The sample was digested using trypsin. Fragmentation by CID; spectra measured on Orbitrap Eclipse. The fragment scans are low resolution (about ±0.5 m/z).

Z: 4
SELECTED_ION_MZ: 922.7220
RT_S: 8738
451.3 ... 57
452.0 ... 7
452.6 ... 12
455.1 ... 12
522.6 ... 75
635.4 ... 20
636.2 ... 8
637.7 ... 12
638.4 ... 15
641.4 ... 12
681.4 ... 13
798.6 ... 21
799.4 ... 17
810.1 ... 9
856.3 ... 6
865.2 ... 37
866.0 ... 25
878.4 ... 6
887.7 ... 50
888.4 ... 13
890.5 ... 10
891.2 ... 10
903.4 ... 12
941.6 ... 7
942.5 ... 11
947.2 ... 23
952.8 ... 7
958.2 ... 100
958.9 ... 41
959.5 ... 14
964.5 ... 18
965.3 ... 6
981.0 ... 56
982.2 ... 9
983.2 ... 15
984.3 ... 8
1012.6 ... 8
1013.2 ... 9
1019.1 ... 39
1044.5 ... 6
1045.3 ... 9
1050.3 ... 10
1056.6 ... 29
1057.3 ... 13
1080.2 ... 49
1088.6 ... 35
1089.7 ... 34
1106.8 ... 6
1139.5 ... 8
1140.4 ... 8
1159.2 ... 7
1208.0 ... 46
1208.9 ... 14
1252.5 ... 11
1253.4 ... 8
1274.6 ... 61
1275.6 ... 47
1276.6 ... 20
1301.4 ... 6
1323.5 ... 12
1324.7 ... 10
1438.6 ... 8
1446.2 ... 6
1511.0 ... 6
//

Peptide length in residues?
25 amino acid residues.

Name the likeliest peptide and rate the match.
(+304.21)-FQTPYFWPTQQWPAEDTDYAIYLAK(+304.21)
Probability correct: 99%

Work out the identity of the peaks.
{"y1": 451.3, "y3": 635.4, "b3": 681.4, "y4": 798.6, "y13-H2O++": 878.4, "y13++": 887.7, "b5": 941.6, "b12++": 958.2, "y6-H2O": 964.5, "y14++": 981.0, "y15++": 1044.5, "b6": 1088.6, "b15++": 1106.8, "y17++": 1159.2, "y18++": 1208.0, "b7": 1274.6, "b7 isotope": 1275.6}

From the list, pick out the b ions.
b3, b5, b6, b7, b12 and b15.

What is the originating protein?
Regulator of G-protein signaling 9 (Rgs9, O54828), residues 103 to 127.